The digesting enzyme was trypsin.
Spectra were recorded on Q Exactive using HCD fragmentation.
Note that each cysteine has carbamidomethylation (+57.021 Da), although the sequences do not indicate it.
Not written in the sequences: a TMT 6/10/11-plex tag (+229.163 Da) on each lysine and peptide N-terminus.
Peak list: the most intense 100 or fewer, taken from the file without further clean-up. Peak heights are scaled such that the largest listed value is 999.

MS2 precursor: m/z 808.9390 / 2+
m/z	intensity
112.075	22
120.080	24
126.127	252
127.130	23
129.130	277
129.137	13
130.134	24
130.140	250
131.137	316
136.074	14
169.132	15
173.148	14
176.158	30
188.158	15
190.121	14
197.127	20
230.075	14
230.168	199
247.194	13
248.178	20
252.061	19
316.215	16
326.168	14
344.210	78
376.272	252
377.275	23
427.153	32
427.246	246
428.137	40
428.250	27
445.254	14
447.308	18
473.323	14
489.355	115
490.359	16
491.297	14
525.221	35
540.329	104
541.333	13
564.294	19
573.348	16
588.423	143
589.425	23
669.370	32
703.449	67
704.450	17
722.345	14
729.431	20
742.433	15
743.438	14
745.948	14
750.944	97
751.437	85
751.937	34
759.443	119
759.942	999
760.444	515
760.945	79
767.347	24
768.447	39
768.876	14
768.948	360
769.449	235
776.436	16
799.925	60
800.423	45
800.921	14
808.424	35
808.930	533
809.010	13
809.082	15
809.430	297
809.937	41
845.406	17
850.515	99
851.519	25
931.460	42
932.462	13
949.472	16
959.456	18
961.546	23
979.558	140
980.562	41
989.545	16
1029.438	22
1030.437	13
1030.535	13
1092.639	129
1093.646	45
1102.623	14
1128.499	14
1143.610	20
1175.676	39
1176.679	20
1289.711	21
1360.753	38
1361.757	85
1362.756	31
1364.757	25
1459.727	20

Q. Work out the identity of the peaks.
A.
y1 +K	376.272
y2 +L	489.355
y3 +V	588.423
y4 +D	703.449
y5 +F	850.515
y6 +E	979.558
y7 +I	1092.639
b1 +N	344.210
b2 +T[Phospho]	525.221
b4 +IE	767.347
b6 +FD	1029.438
b7 +V	1128.499
y6-H2O	961.546
y8-H3PO4	1175.676
b2-H3PO4	427.246
b3-H3PO4	540.329
b4-H3PO4	669.370
b6-H3PO4	931.460
b7-H3PO4	1030.535
b8-H3PO4	1143.610
a1	316.215
p-H3PO4++	759.942
p-H2O++	799.925
p++	808.930
immonium F	120.080
intact tag	230.168
reporter ion	126.127
reporter ion	127.130
reporter ion	129.130
reporter ion	129.137
reporter ion	130.134
reporter ion	130.140
reporter ion	131.137
y1 13C	377.275
b2-H3PO4 13C	428.250
y2 13C	490.359
b3-H3PO4 13C	541.333
y3 13C	589.425
y4 13C	704.450
p-H3PO4++ 13C	760.444
p-H3PO4++ 13C2	760.945
p-H2O++ 13C	800.423
p-H2O++ 13C2	800.921
p++ 13C	809.430
p++ 13C2	809.937
y5 13C	851.519
b6-H3PO4 13C	932.462
y6 13C	980.562
b6 13C	1030.437
y7 13C	1093.646
y8-H3PO4 13C	1176.679

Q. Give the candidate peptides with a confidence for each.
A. NT[Phospho]IEFDVLK (99%)

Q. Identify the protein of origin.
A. UPF0297 protein CA_C1679 (CA_C1679, Q97IG2), residues 8 to 16.

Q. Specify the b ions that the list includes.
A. b1, b2, b4, b6 and b7.

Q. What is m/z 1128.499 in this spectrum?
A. m/z 1128.499, ion b7, the first 7 residues (NTIEFDV), charge 1+.

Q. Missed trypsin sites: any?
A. No, none.